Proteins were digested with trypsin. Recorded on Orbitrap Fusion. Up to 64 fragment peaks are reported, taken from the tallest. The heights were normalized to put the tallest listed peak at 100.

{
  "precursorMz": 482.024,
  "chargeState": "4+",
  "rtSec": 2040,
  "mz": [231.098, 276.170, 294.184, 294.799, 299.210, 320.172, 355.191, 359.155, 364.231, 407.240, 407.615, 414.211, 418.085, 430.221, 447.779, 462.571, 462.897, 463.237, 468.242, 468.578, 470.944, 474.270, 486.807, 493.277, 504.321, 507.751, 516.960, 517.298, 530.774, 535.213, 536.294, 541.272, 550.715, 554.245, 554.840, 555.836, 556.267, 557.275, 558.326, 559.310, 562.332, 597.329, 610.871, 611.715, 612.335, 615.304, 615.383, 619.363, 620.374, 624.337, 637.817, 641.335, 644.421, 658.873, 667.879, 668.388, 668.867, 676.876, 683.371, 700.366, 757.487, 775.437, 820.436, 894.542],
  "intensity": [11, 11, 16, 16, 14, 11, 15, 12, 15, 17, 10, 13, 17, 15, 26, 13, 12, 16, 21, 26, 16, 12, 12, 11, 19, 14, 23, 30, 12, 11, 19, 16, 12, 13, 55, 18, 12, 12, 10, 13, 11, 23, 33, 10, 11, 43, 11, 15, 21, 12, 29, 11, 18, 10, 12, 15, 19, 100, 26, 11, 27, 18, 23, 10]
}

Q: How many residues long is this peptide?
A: 16 residues long.

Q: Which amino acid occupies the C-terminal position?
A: Arginine (R)

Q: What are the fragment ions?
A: 644.421 [y(5)+] | 757.487 [y(6)+] | 894.542 [y(7)+] | 447.779 [y(7)++] | 504.321 [y(8)++] | 554.840 [y(9)++] | 619.363 [y(10)++] | 676.876 [y(11)++] | 516.960 [y(13)+++] | 276.170 [b(2)+] | 474.270 [b(4)+] | 641.335 [b(11)++] | 667.879 [y(11)-H2O++] | 507.751 [b(9)-NH3++] | 364.231 [internal-LHL] | 517.298 [y(13)+++ isotope]

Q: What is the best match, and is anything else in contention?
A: FKTPVDETLHLKDIIR (99%)

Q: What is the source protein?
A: Glutamate--tRNA ligase (gltX, A0ABY0LFA9, Flavobacterium anhuiense), residues 171 to 186.

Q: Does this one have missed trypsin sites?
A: 2, on the C-terminal side of K2 and K12.

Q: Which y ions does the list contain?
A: y5, y6, y7, y8, y9, y10, y11 and y13.

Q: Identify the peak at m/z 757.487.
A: The peak at m/z 757.487 is assigned to y(6)+, which represents the last 6 residues (LKDIIR), charge 1+.